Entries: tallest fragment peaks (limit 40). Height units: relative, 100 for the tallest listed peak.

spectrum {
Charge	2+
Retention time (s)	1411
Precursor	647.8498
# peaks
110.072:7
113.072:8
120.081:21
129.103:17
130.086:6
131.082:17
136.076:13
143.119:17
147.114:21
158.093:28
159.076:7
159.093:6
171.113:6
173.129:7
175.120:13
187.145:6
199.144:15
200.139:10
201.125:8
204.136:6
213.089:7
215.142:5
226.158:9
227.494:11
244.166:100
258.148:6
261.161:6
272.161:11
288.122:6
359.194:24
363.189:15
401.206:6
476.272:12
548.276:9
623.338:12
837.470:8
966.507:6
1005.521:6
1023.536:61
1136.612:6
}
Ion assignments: 147.114 y1+ | 363.189 y3+ | 476.272 y4+ | 623.338 y5+ | 837.470 y7+ | 966.507 y8+ | 1023.536 y9+ | 1136.612 y10+ | 159.076 b1+ | 272.161 b2+ | 129.103 y1-H2O+ | 130.086 y1-NH3+ | 258.148 y2-H2O+ | 1005.521 y9-H2O+ | 131.082 a1+ | 244.166 a2+ | 143.119 internal-IG-CO | 171.113 internal-IG | 173.129 internal-IS-CO | 201.125 internal-IS | 261.161 internal-LF | 401.206 internal-IGET | 120.081 immonium F
Candidate peptides: {"[Carbamidomethyl]-TIGETLFISEK": 0.70, "another sequence or form": 0.30}
Observed mass: 1293.685 Da

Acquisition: The peptides result from digestion with trypsin. Precursors were fragmented using HCD; instrument: Q Exactive HF.